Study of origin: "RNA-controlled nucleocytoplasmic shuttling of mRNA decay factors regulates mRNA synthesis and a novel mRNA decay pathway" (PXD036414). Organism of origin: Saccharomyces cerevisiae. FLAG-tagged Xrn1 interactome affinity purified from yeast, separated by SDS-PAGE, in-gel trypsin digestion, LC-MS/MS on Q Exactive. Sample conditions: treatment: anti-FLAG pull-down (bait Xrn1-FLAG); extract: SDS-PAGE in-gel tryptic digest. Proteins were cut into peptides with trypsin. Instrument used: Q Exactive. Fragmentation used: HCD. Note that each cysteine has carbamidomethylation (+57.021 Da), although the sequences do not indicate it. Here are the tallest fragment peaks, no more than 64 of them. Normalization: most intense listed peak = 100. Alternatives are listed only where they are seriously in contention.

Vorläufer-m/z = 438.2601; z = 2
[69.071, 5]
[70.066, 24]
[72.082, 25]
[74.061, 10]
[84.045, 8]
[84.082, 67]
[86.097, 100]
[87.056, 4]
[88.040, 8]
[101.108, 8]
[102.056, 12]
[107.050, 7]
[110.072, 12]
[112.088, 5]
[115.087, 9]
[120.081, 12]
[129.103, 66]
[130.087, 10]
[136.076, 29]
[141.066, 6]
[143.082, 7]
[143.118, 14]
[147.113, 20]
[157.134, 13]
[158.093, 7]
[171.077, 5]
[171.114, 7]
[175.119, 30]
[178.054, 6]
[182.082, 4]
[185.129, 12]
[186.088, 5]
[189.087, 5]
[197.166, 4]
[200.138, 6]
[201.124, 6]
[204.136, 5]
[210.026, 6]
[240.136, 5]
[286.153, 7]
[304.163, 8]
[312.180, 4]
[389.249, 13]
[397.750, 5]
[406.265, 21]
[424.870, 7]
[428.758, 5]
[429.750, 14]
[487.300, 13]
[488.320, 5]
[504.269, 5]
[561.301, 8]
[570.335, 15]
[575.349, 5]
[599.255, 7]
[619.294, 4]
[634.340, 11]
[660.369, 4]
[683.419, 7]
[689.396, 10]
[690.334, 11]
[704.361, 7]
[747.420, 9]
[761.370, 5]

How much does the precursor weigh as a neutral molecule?
The m/z less the proton mass (1.00728), all multiplied by 2, is 874.506 Da.

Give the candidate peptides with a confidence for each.
KLM(+15.99)ALAGR
Confidence: 99%

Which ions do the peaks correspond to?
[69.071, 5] [?]
[70.066, 24] [?]
[72.082, 25] [?]
[74.061, 10] [?]
[84.045, 8] [?]
[84.082, 67] [K-NH3 immonium]
[86.097, 100] [L/I immonium]
[87.056, 4] [?]
[88.040, 8] [?]
[101.108, 8] [a1+]
[102.056, 12] [?]
[107.050, 7] [?]
[110.072, 12] [?]
[112.088, 5] [R-NH3 immonium]
[115.087, 9] [?]
[120.081, 12] [?]
[129.103, 66] [?]
[130.087, 10] [?]
[136.076, 29] [?]
[141.066, 6] [?]
[143.082, 7] [?]
[143.118, 14] [?]
[147.113, 20] [?]
[157.134, 13] [?]
[158.093, 7] [y1-NH3+]
[171.077, 5] [?]
[171.114, 7] [?]
[175.119, 30] [y1+]
[178.054, 6] [?]
[182.082, 4] [?]
[185.129, 12] [?]
[186.088, 5] [?]
[189.087, 5] [?]
[197.166, 4] [?]
[200.138, 6] [?]
[201.124, 6] [?]
[204.136, 5] [?]
[210.026, 6] [?]
[240.136, 5] [?]
[286.153, 7] [y3-NH3+]
[304.163, 8] [?]
[312.180, 4] [?]
[389.249, 13] [?]
[397.750, 5] [?]
[406.265, 21] [?]
[424.870, 7] [?]
[428.758, 5] [?]
[429.750, 14] [parent-NH3++]
[487.300, 13] [y5+]
[488.320, 5] [?]
[504.269, 5] [?]
[561.301, 8] [?]
[570.335, 15] [y6-CH4SO+]
[575.349, 5] [?]
[599.255, 7] [?]
[619.294, 4] [?]
[634.340, 11] [y6+]
[660.369, 4] [?]
[683.419, 7] [y7-CH4SO+]
[689.396, 10] [?]
[690.334, 11] [?]
[704.361, 7] [?]
[747.420, 9] [y7+]
[761.370, 5] [?]

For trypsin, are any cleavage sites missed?
Missed sites: 1, after K1.

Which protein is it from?
Ribosome biogenesis protein NOP53 (NOP53, Q12080), residues 126 to 133.

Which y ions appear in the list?
y1, y5, y6 and y7.